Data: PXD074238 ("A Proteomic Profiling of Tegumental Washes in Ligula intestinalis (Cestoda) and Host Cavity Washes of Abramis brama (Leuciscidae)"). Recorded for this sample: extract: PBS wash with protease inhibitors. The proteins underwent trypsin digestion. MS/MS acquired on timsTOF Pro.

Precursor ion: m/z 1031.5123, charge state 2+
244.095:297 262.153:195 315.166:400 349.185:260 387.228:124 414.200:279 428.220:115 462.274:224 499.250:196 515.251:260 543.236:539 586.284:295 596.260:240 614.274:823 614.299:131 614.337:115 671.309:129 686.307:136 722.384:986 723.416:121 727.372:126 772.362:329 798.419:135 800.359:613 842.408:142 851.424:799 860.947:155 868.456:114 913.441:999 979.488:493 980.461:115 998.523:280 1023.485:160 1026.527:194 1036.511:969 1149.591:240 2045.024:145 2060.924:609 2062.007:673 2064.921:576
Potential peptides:
1. DAGVAEAWLLGQEPYLSSR: secure
Precursor error: -3.2 ppm
Matched intensity: 66%
Cleavages seen: 13 of 18
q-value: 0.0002
Precursor neutral mass: 2061.010 Da
Order taken from the database: D1-G3, V4-A5, P14-Y15, S18-R19
Fragment ions:
244.095 297 b3
262.153 195 y2
315.166 400 ?
349.185 260 y3
387.228 124 ?
414.200 279 b5
428.220 115 ?
462.274 224 y4
499.250 196 ?
515.251 260 a6
543.236 539 b6
586.284 295 a7
596.260 240 b7-H2O
614.274 823 b7
614.299 131 ?
614.337 115 ?
671.309 129 ?
686.307 136 ?
722.384 986 y6
723.416 121 ?
727.372 126 ?
772.362 329 a8
798.419 135 ?
800.359 613 b8
842.408 142 ?
851.424 799 y7
860.947 155 ?
868.456 114 ?
913.441 999 b9
979.488 493 y8
980.461 115 ?
998.523 280 ?
1023.485 160 ?
1026.527 194 b10
1036.511 969 y9
1149.591 240 y10
2045.024 145 ?
2060.924 609 ?
2062.007 673 ?
2064.921 576 ?